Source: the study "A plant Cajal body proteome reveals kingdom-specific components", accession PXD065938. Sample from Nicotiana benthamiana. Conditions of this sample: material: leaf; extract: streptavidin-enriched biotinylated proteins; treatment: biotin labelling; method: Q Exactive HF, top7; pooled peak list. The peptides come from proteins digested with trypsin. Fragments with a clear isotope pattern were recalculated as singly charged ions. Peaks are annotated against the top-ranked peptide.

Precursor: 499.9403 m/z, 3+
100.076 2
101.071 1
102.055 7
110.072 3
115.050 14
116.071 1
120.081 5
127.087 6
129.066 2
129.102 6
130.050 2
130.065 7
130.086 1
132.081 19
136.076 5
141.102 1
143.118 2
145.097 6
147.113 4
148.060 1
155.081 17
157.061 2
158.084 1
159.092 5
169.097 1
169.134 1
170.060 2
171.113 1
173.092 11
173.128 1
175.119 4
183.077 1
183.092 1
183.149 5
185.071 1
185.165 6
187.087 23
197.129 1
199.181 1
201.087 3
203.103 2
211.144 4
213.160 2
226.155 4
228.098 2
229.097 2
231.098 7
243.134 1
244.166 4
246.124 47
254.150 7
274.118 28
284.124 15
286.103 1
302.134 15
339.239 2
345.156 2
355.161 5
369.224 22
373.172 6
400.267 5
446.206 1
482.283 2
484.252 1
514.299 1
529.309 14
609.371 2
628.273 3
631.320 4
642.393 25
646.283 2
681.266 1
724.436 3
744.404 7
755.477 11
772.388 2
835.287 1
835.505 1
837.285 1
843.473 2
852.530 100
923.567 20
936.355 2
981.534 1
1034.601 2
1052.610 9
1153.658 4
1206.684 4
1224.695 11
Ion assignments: 147.113 y1; 244.166 y2; 400.267 y3; 529.309 y4; 642.393 y5; 755.477 y6; 852.530 y7; 923.567 y8; 1052.610 y9; 1153.658 y10; 1224.695 y11; 274.118 b2; 345.156 b3; 446.206 b4; 646.283 b6; 129.102 y1-H2O; 130.086 y1-NH3; 226.155 y2-H2O; 835.505 y7-NH3; 1034.601 y9-H2O; 1206.684 y11-H2O; 628.273 b6-H2O; 246.124 a2; 141.102 internal AP-CO; 145.097 internal AT-CO; 155.081 internal AT-H2O; 169.097 internal AP; 173.092 internal AT; 183.077 internal EA-H2O; 183.149 internal PL-CO; 201.087 internal EA; 203.103 internal TE-CO; 211.144 internal PL; 231.098 internal TE; 243.134 internal IE; 284.124 internal ATE-H2O; 302.134 internal ATE; 373.172 internal ATEA; 609.371 internal PLIER; 102.055 Imm-E; 159.092 Imm-W
Ranked matches:
  SWATEAPLIERPK: very high
Mods: none
Molecular formula: C68H108N18O20
Theoretical neutral mass: 1496.7987 Da
Precursor mass error: +0.2 ppm
Intensity explained: 69%
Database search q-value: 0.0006
Measured neutral mass: 1496.799 Da
Stretches of unproven order: S1-W2